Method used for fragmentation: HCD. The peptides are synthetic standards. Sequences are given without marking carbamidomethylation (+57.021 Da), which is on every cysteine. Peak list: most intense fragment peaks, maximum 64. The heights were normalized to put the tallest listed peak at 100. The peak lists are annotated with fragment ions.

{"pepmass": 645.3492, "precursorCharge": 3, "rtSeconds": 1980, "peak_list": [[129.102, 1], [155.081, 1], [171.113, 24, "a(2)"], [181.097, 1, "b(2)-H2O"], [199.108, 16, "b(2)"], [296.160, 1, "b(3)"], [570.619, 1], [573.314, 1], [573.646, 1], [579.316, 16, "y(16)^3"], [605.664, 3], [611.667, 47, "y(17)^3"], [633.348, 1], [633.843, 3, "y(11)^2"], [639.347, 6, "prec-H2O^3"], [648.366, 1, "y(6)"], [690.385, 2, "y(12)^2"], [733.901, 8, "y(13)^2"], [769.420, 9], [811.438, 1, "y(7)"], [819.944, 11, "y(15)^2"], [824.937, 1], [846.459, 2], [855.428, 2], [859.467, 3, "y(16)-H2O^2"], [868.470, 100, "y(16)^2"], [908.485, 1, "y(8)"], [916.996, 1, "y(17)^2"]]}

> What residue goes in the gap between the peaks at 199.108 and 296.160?
Between the peaks lies a gap of 97.052, matching proline (P), for which the residue mass is 97.053.

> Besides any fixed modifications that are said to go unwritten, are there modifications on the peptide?
None.

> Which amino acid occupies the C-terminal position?
Arginine, i.e. R.

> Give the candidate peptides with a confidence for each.
#1 TPPTASLTRTPYTASLTR (prob. 99%)